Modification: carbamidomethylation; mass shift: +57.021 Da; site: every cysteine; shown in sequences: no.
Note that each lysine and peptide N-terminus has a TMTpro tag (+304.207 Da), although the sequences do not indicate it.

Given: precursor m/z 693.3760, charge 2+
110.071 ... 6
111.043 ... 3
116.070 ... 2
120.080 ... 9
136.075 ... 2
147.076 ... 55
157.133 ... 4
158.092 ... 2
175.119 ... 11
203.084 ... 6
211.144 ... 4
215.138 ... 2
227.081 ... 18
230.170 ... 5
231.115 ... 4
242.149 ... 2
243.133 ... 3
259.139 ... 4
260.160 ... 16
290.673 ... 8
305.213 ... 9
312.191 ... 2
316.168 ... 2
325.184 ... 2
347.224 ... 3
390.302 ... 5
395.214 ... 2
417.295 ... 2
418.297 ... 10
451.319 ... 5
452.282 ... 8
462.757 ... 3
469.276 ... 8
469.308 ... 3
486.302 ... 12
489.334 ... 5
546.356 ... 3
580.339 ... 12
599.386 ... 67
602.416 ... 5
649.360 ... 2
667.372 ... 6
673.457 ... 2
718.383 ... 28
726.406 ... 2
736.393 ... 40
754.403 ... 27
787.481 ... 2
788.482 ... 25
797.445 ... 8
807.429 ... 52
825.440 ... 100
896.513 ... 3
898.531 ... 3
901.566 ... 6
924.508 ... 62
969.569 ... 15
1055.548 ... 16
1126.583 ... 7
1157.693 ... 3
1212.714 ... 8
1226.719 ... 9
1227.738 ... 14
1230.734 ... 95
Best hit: FQSSAVMALQ (prob. 99%)
Mods: only the fixed ones
Formula: C55[13C]7H101N13[15N]2O18S
Calculated mass: 1384.7345 Da
Precursor mass error: +2.1 ppm
Measured neutral mass: 1384.737 Da
Residues whose order the peaks leave open: none
Peak identities:
110.071 ... 6 <unknown>
111.043 ... 3 <unknown>
116.070 ... 2 <unknown>
120.080 ... 9 <imm(F)>
136.075 ... 2 <unknown>
147.076 ... 55 <y1>
157.133 ... 4 <unknown>
158.092 ... 2 <unknown>
175.119 ... 11 <unknown>
203.084 ... 6 <internal-MA>
211.144 ... 4 <unknown>
215.138 ... 2 <unknown>
227.081 ... 18 <unknown>
230.170 ... 5 <unknown>
231.115 ... 4 <internal-VM>
242.149 ... 2 <y2-H2O>
243.133 ... 3 <y2-NH3>
259.139 ... 4 <unknown>
260.160 ... 16 <y2>
290.673 ... 8 <unknown>
305.213 ... 9 <cleaved tag>
312.191 ... 2 <unknown>
316.168 ... 2 <internal-MAL>
325.184 ... 2 <unknown>
347.224 ... 3 <unknown>
390.302 ... 5 <unknown>
395.214 ... 2 <unknown>
417.295 ... 2 <unknown>
418.297 ... 10 <unknown>
451.319 ... 5 <unknown>
452.282 ... 8 <b1>
462.757 ... 3 <unknown>
469.276 ... 8 <unknown>
469.308 ... 3 <unknown>
486.302 ... 12 <unknown>
489.334 ... 5 <unknown>
546.356 ... 3 <unknown>
580.339 ... 12 <b2>
599.386 ... 67 <unknown>
602.416 ... 5 <unknown>
649.360 ... 2 <b3-H2O>
667.372 ... 6 <b3>
673.457 ... 2 <unknown>
718.383 ... 28 <unknown>
726.406 ... 2 <a4>
736.393 ... 40 <b4-H2O>
754.403 ... 27 <b4>
787.481 ... 2 <unknown>
788.482 ... 25 <unknown>
797.445 ... 8 <a5>
807.429 ... 52 <b5-H2O>
825.440 ... 100 <b5>
896.513 ... 3 <a6>
898.531 ... 3 <unknown>
901.566 ... 6 <unknown>
924.508 ... 62 <b6>
969.569 ... 15 <unknown>
1055.548 ... 16 <b7>
1126.583 ... 7 <b8>
1157.693 ... 3 <unknown>
1212.714 ... 8 <unknown>
1226.719 ... 9 <unknown>
1227.738 ... 14 <unknown>
1230.734 ... 95 <unknown>

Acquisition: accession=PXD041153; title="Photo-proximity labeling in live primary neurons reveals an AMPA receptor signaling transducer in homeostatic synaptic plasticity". The sample analysed here came from Rattus norvegicus. Sample conditions: material: primary neurons. The proteins underwent trypsin digestion. Instrument used: Orbitrap Exploris 480. Fragment m/z values are singly charged equivalents where a charge could be assigned, and as recorded otherwise.